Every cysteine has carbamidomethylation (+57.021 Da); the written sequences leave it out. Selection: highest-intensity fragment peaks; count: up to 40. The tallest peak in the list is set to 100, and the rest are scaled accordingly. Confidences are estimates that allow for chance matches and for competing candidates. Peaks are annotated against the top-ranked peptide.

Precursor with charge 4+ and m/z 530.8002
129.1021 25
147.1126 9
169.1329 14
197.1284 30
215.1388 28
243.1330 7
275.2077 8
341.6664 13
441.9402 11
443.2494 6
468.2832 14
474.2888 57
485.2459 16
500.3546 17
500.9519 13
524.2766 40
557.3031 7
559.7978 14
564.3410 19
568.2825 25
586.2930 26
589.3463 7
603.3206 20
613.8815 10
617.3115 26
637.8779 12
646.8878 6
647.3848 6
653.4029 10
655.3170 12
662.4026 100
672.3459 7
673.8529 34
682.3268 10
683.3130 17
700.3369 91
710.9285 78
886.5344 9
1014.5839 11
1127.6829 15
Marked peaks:
| m/z | ion |
|---|---|
| 129.10 | y1-H2O |
| 147.11 | y1 |
| 169.13 | PV-CO internal |
| 197.13 | PV internal |
| 275.21 | y2 |
| 341.67 | b6-H2O 2+ |
| 441.94 | y11 3+ |
| 474.29 | y12 3+ |
| 485.25 | b4 |
| 500.35 | y4 |
| 564.34 | y9 2+ |
| 568.28 | b5-H2O |
| 586.29 | b5 |
| 613.88 | y10 2+ |
| 653.40 | y11-H2O 2+ |
| 662.40 | y11 2+ |
| 672.35 | a6 |
| 682.33 | b6-H2O |
| 683.31 | b6-NH3 |
| 700.34 | b6 |
| 710.93 | y12 2+ |
| 886.53 | y7 |
| 1014.58 | y8 |
| 1127.68 | y9 |
Leading candidate: QREATNPPVIQEEKPKKK
Reliability: 0.99
PTMs: none | Share of listed intensity explained: 71% | Protein: Protein disulfide-isomerase A3 (PDIA3, P30101) | Order not shown by the fragments: Q1-A4, E12-K14, P15-K16

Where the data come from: The origin of the sample is Homo sapiens. Peptide fragmentation: HCD.